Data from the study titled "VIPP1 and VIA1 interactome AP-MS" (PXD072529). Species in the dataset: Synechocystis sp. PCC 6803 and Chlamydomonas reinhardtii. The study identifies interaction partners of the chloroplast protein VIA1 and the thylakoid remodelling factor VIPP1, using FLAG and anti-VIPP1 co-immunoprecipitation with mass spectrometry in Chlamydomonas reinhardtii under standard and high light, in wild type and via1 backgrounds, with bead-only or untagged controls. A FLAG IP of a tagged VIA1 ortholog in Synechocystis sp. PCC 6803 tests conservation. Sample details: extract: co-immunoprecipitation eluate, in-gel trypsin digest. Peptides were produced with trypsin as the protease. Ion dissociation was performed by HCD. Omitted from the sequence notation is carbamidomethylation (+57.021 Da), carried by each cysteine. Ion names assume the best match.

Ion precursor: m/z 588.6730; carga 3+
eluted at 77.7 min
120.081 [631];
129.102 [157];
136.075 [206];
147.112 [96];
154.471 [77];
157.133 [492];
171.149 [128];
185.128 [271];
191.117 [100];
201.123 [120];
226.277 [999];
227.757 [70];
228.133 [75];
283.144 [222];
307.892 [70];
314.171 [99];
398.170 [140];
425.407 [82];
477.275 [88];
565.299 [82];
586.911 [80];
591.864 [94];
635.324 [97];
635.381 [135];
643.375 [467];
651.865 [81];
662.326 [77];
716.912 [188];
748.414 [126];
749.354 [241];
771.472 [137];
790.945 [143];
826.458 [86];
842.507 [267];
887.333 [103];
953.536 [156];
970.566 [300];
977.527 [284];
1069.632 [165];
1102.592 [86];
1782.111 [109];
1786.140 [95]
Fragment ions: y1 +K at 147.112, y6 at 643.375, y7 +K at 771.472, y8 +A at 842.507, y9 +Q at 970.566, y10 +V at 1069.632, y11++ +L at 591.864, y12++ +S at 635.381, y13++ +Y at 716.912, b2 +LA at 185.128, y1-H2O at 129.102, y9-NH3 at 953.536, y9-NH3++ at 477.275, a2 at 157.133, int(SL) at 201.123, int(VQ) at 228.133, int(FYS) at 398.170, imm F at 120.081, imm Y at 136.075
Top hit: LAFYSLVQAKPLQASK
P(correct): 0.99
Mods: none; Precursor mass error: -0.6 ppm; Bonds covered: 10 of 15; Source protein: DNA-directed RNA polymerase subunit beta'' (rpoC2, A0A218N8D9); Observed mass: 1762.997 Da; Order not shown by the fragments: L1-A2, P11-S15